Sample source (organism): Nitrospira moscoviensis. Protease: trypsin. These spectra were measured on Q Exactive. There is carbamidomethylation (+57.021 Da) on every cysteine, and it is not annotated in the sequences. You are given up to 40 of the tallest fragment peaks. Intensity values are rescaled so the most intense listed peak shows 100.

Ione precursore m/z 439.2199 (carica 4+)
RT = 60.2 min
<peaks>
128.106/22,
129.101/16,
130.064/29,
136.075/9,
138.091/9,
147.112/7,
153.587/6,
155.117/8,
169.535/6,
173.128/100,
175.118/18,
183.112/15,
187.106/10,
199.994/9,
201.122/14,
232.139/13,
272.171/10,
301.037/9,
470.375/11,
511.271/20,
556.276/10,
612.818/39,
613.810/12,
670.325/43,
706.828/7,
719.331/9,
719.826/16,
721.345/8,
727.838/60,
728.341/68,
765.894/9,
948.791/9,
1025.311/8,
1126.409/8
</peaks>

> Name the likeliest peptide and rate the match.
VTVDDLERWEAAHGR - confident

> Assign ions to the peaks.
173.13: a2; 728.34: y12 2+ iso1; 727.84: y12 2+; 670.33: y11 2+; 612.82: y10 2+; 511.27: y5; 175.12: y1; 183.11: b2-H2O; 201.12: b2; 232.14: y2; 556.28: y9 2+; 719.33: y12-NH3 2+